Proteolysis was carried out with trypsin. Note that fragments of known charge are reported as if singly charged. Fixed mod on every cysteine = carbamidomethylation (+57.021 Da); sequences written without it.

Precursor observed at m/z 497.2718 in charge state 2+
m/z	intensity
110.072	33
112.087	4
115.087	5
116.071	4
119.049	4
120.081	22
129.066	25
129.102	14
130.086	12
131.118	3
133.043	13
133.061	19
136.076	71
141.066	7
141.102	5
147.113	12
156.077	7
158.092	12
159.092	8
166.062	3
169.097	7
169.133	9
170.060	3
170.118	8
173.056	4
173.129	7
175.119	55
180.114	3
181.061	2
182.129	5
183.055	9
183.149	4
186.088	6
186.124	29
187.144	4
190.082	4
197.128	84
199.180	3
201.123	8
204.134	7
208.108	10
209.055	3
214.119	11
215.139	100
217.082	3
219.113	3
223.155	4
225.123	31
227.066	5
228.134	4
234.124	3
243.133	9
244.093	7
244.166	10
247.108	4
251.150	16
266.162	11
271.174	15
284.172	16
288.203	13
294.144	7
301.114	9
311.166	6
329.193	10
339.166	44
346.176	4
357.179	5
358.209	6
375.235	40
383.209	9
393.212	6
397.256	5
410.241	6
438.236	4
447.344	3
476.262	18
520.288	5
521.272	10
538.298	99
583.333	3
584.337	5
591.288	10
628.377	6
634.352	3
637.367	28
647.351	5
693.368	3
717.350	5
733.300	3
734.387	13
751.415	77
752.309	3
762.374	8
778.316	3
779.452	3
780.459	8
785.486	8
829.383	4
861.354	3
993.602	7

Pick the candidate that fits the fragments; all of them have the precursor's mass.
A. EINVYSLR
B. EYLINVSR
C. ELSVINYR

A - EINVYSLR. Per candidate, the matched b and y ions number 8 for A, 1 for B and 3 for C.

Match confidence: 99%
Marked peaks:
mz,ion
175.119,y1
288.203,y2
375.235,y3
538.298,y4
637.367,y5
751.415,y6
243.133,b2
357.179,b3
158.092,y1-NH3
271.174,y2-NH3
358.209,y3-NH3
520.288,y4-H2O
521.272,y4-NH3
734.387,y6-NH3
225.123,b2-H2O
339.166,b3-H2O
438.236,b4-H2O
215.139,a2
173.129,internal SL-CO
186.124,internal NV-CO
201.123,internal SL
214.119,internal NV
228.134,internal IN
112.087,R-NH3 immonium
136.076,Y immonium